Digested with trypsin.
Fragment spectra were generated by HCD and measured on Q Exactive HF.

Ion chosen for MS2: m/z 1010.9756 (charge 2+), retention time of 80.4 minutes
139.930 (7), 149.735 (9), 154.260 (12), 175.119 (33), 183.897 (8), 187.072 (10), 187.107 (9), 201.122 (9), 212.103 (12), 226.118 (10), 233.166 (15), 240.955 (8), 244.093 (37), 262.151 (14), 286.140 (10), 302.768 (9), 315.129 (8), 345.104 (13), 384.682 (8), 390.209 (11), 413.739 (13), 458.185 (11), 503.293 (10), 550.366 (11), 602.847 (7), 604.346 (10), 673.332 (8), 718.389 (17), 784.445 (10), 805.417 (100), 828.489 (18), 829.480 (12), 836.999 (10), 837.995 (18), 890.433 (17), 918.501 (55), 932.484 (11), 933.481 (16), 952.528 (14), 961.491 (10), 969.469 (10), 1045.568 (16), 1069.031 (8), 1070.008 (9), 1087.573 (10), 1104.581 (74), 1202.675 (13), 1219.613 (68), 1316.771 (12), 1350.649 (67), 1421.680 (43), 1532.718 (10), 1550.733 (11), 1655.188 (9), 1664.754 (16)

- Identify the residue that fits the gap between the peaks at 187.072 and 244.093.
  Gap: 57.021 | Match: glycine (G) | Residue mass: 57.021

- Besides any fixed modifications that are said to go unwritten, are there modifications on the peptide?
  No.

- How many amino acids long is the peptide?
  It has 18 residues.

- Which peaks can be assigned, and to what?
  y1	175.119
y2	262.151
y3	390.209
y4	503.293
y5	604.346
y6	718.389
y7	805.417
y8	918.501
y9	1104.581
y10	1219.613
y11	1350.649
y12	1421.680
y14	1664.754
b2	187.072
b3	244.093
y13-NH3	1532.718
internal LS	201.122
internal GLD	286.140
internal DQA	315.129

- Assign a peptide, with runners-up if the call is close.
  GEGLDQAMDWLSNTLQSR [firm]

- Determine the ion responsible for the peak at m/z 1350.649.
  It is y11 at m/z 1350.649: the last 11 residues (MDWLSNTLQSR), charge 1+.

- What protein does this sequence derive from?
  ADP-ribosylation factor-like protein 1 (Arl1, P25160), residues 162 to 179.